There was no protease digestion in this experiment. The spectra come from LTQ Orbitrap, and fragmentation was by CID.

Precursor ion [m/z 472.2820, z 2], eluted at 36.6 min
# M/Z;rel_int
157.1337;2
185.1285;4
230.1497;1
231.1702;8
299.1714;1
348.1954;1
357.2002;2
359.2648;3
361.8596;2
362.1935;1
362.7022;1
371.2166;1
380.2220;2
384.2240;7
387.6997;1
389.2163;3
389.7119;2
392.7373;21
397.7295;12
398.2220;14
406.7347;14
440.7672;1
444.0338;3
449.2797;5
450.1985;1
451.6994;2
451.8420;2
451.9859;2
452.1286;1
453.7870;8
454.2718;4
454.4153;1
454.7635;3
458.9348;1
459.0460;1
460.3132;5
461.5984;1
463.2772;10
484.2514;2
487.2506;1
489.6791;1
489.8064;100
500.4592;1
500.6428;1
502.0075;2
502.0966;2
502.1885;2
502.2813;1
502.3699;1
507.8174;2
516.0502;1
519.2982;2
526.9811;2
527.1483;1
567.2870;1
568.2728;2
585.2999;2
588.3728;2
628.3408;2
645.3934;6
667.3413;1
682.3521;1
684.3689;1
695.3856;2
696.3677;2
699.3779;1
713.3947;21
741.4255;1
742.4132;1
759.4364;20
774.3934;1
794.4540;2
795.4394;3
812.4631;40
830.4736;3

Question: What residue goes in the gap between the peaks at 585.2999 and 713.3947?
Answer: Observed 128.0948, residue mass 128.0950, matched to lysine (K).

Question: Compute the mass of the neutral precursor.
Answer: 942.549 Da = 2 × (m/z − 1.00728).

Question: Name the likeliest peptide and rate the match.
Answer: {"LANGQTKVL": "99%"}

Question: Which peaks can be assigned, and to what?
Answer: a2 (157.13); b2 (185.13); TK internal (230.15); y2 (231.17); b3 (299.17); b7-H2O++ (348.20); b7++ (357.20); y3 (359.26); y7-H2O++ (371.22); y7++ (380.22); b8-H2O++ (397.73); b8-NH3++ (398.22); b8++ (406.73); y4 (460.31); parent-H2O++ (463.28); b5 (484.25); b6-H2O (567.29); b6-NH3 (568.27); b6 (585.30); y5 (588.37); y6 (645.39); b7-H2O (695.39); b7-NH3 (696.37); b7 (713.39); y7-H2O (741.43); y7-NH3 (742.41); y7 (759.44); b8-H2O (794.45); b8-NH3 (795.44); b8 (812.46); y8 (830.47)

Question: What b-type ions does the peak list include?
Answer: b2, b3, b5, b6, b7 and b8.